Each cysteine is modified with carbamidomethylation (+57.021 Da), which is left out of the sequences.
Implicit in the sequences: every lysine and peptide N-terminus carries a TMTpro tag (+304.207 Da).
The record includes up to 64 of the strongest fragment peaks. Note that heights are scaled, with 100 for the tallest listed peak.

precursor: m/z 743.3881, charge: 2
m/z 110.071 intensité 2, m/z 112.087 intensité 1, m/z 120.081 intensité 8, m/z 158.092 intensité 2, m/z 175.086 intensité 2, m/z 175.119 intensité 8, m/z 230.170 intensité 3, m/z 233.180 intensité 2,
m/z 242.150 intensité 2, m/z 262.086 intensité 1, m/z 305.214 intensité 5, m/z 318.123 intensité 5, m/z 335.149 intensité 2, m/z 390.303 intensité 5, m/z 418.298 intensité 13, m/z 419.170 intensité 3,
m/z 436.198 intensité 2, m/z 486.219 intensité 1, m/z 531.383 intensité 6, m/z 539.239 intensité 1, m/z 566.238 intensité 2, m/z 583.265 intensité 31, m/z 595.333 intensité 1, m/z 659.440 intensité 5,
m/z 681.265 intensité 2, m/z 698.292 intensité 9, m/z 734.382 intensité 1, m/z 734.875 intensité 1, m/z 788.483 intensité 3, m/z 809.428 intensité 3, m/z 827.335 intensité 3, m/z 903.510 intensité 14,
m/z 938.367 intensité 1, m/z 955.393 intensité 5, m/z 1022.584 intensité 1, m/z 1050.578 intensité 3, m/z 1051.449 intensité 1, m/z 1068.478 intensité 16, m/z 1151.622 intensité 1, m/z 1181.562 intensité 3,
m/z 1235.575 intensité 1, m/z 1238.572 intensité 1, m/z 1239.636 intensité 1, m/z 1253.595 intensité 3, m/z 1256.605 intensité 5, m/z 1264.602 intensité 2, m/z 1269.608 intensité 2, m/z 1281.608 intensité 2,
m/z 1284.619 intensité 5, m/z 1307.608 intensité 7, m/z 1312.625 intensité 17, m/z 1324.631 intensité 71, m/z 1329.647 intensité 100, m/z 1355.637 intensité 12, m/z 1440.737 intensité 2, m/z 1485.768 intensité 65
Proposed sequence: ILQEDFTCR (prob. 99%)
Precursor error: -0.1 ppm
Cleavages seen: 8 of 8
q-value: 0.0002
Protein match: Prolow-density lipoprotein receptor-related protein 1 (Lrp1, G3V928)
Precursor neutral mass: 1484.762 Da
Order not shown by the fragments: none
Interpreted peaks: immonium R-NH3 = 112.087 | immonium F = 120.081 | y(1)-NH3+ = 158.092 | y(1)+ = 175.119 | tag ion = 305.214 | y(2)-NH3+ = 318.123 | y(2)+ = 335.149 | a(1)+ = 390.303 | b(1)+ = 418.298 | y(3)-NH3+ = 419.170 | y(3)+ = 436.198 | internal-LQED = 486.219 | b(2)+ = 531.383 | y(4)-NH3+ = 566.238 | y(4)+ = 583.265 | b(3)+ = 659.440 | y(5)-NH3+ = 681.265 | y(5)+ = 698.292 | p-H2O++ = 734.382 | p-NH3++ = 734.875 | b(4)+ = 788.483 | y(6)+ = 827.335 | b(5)+ = 903.510 | y(7)-NH3+ = 938.367 | y(7)+ = 955.393 | a(6)+ = 1022.584 | b(6)+ = 1050.578 | y(8)-NH3+ = 1051.449 | y(8)+ = 1068.478 | b(7)+ = 1151.622 | p+ = 1485.768

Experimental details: The sample was prepared from Rattus norvegicus. Recorded for this sample: material: hippocampus; time: young adult (8 weeks old at start); tmt mix: ethanol gavage and water gavage rats; fraction: 24. Cleaved with trypsin. Instrument of acquisition: Q Exactive HF.